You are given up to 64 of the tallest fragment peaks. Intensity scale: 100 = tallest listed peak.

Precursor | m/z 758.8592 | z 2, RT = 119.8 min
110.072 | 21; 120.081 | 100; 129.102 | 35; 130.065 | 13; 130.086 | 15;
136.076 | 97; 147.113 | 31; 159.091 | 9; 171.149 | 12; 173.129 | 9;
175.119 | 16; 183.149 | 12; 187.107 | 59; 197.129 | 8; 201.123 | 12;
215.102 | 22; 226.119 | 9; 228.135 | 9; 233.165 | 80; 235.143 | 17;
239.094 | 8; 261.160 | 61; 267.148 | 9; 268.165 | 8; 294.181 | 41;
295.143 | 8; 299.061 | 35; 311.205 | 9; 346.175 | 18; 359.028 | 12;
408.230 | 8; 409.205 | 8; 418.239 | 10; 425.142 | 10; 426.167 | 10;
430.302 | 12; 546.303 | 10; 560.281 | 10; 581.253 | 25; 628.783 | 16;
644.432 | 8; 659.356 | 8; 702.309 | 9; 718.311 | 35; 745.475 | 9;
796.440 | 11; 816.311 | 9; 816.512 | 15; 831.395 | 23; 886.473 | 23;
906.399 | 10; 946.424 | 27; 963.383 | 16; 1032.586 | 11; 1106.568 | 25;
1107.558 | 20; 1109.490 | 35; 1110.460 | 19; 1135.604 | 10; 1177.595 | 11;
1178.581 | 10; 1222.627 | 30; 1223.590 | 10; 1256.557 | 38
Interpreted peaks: 147.113 [y1 +K]; 294.181 [y2 +F]; 409.205 [y3 +D]; 581.253 [y5 +GD]; 718.311 [y6 +H]; 831.395 [y7 +L]; 946.424 [y8 +D]; 1109.490 [y9 +Y]; 1256.557 [y10 +F]; 628.783 [y10++]; 702.309 [y11++ +F]; 261.160 [b2 +LF]; 408.230 [b3 +F]; 129.102 [y1-H2O]; 130.086 [y1-NH3]; 233.165 [a2]; 267.148 [int FF-CO]; 295.143 [int FF]; 425.142 [int HGDD]; 426.167 [int FYD]; 110.072 [immonium H]; 120.081 [immonium F]; 136.076 [immonium Y]
Matches:
* LFFYDLHGDDFK - 99%
Modified residues: none; Intensity explained: 56%; Cleavages seen: 10 of 11; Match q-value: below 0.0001; Precursor neutral mass: 1515.704 Da

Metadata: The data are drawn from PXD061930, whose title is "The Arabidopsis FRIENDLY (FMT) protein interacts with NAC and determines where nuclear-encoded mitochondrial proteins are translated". Origin (species): Arabidopsis thaliana. Sample details: material: seedlings; time: 8 days growth, 6 h biotin labelling; medium: liquid medium; extract: streptavidin-purified biotinylated proteins, on-bead trypsin digest. Proteolytic enzyme: trypsin. Instrument = Q Exactive Plus.